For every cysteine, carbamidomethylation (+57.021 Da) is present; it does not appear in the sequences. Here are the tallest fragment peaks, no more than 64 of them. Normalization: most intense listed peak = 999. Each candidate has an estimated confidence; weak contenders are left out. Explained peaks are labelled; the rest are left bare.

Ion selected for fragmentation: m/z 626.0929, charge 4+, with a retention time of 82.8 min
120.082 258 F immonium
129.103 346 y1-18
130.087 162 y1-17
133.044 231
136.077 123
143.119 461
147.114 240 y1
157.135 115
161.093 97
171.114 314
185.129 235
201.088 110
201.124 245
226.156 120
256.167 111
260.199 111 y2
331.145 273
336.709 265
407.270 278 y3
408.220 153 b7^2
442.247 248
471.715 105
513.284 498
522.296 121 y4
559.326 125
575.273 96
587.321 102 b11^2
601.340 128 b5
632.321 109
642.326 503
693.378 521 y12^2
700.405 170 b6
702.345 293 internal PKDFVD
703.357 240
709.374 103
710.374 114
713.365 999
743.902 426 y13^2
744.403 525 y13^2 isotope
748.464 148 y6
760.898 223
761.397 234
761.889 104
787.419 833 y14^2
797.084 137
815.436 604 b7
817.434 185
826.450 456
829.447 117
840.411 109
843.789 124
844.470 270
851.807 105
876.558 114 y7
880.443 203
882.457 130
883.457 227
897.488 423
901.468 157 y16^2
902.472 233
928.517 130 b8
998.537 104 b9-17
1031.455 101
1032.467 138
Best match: LPKDFVDLSTGEDAHKLIDFLK
Probability: 99%
Mods: none
Intensity explained: 39%
Protein: Translation initiation factor eIF2 assembly protein (CDC123, O75794)
Protein's organism: Homo sapiens
Residues the ladder does not order: L1-F5, E12-H15

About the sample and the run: The sample is from Homo sapiens. Protease: trypsin. These are HCD spectra.